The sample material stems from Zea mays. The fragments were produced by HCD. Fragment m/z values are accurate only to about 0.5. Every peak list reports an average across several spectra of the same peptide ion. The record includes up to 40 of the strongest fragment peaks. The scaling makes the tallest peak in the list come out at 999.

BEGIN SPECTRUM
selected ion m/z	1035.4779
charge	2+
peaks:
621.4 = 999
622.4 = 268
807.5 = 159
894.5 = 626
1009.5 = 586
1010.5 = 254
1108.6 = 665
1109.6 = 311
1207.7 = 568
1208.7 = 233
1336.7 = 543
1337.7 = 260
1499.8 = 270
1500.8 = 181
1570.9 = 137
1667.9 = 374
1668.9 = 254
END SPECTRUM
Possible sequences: {"IEC[+57.0215]PAYEVVDSAN[+0.9840]GFEIR": "99%"}
Mods: carbamidomethylation on C3 and deamidation on N13 | Chemical formula: C90H136N22O32S | Theoretical neutral mass: 2068.9412 Da | Bond coverage: 10 of 17
Peak annotations:
621.4	y5
622.4	y5 iso1
807.5	y7
894.5	y8
1009.5	y9
1010.5	y9 iso1
1108.6	y10
1109.6	y10 iso1
1207.7	y11
1208.7	y11 iso1
1336.7	y12
1337.7	y12 iso1
1499.8	y13
1500.8	y13 iso1
1570.9	y14
1667.9	y15
1668.9	y15 iso1